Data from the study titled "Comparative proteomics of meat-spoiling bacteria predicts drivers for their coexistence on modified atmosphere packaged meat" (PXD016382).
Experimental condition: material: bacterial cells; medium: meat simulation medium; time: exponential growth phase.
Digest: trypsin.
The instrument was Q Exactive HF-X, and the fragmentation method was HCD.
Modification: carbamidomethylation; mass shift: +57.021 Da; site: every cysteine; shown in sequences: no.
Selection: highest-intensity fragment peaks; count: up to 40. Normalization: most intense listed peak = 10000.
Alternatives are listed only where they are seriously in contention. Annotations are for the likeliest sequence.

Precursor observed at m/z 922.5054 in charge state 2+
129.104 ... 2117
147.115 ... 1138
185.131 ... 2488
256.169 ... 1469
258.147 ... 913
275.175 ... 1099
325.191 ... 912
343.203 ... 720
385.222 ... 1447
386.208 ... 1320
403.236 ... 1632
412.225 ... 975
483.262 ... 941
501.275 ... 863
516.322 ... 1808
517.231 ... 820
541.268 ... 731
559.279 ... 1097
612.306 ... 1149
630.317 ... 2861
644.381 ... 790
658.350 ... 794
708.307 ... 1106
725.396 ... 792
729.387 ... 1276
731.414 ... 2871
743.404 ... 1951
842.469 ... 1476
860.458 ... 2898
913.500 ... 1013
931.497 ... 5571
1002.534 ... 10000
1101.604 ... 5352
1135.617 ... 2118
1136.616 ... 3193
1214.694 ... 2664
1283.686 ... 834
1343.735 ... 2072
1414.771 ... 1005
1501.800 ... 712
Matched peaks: y1 at 147.115 | y2 at 275.175 | y3 at 403.236 | y4 at 516.322 | y5 at 644.381 | y6 at 731.414 | y7 at 860.458 | y8 at 931.497 | y9 at 1002.534 | y10 at 1101.604 | y11 at 1214.694 | y12 at 1343.735 | y13 at 1414.771 | y14 at 1501.800 | b2 at 185.131 | b3 at 256.169 | b4 at 343.203 | b6 at 501.275 | b7 at 630.317 | b8 at 743.404 | b9 at 842.469 | y1-H2O at 129.104 | y2-NH3 at 258.147 | y3-H2O at 385.222 | y3-NH3 at 386.208 | b4-H2O at 325.191 | b5-H2O at 412.225 | b6-H2O at 483.262 | b7-H2O at 612.306 | b8-H2O at 725.396
ID: LAASSAELVAAESQLQQK
Posterior probability: 99%
Alternative assignments: none
Mods: none
Formula: C78H134N22O29
Theoretical neutral mass: 1842.9687 Da
Explained intensity: 83%
Bonds covered: 16 of 17
Protein match: FtsX-like permease family protein (RAK27_01070, A0AAW9K4I5)
Observed mass: 1842.996 Da